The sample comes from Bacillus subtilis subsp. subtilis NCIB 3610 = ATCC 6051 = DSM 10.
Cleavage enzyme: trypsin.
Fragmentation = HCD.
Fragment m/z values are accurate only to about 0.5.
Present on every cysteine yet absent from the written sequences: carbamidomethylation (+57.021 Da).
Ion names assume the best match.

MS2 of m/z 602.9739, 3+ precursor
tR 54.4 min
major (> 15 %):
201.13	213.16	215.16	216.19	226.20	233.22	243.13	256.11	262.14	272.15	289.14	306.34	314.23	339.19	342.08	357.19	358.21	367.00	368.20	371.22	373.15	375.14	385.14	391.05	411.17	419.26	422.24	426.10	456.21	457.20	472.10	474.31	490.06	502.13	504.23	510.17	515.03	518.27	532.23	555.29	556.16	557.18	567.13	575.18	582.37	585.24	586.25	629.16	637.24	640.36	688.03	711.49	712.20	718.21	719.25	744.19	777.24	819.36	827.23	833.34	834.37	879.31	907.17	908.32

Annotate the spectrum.
419.26 is y3, 532.23 is y4, 718.21 is y6, 833.34 is y7, 712.20 is y13^2, 256.11 is b3, 385.14 is b4, 456.21 is b5, 555.29 is b6, 357.19 is a4, 719.25 is y6 13C, 834.37 is y7 13C

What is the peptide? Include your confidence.
AALEAVTNGFDDALIMR
Confidence in the match: almost certain, 99%

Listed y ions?
y3, y4, y6, y7 and y13.